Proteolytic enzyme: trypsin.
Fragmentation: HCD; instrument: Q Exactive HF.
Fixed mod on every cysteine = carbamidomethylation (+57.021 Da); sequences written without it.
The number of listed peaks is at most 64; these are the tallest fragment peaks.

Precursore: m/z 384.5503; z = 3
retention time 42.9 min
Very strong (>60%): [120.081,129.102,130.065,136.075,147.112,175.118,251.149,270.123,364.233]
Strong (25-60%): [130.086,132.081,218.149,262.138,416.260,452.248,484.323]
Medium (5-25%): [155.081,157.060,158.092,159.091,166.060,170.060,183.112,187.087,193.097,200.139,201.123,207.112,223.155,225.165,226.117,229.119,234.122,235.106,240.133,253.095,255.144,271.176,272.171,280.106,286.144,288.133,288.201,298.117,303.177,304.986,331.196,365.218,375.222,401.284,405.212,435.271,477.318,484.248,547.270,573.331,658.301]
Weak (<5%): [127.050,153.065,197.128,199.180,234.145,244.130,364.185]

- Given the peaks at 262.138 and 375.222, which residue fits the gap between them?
  gap=113.084; residue=leucine or isoleucine (L/I); residue mass=113.084

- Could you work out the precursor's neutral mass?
  1150.629 Da, the result of (m/z minus 1.00728) times 3.

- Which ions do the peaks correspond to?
  y1 +K 147.11, y2 +D 262.14, y3 +L 375.22, y5 +GD 547.27, b2 +IH 251.15, b3 +L 364.23, b4 +L 477.32, y1-H2O 129.10, y1-NH3 130.09, y2-H2O 244.13, y6-NH3 658.30, a2 223.16

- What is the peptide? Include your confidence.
  IHLLQGDLDK
Estimated confidence: 99%
Other candidates: none in contention

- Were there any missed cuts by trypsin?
  No, none.

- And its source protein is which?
  BBSome complex member BBS4 (Bbs4, Q8C1Z7), residues 177 to 186.

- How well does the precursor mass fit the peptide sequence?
  theoretical_mz=384.5522; error=-4.8 ppm.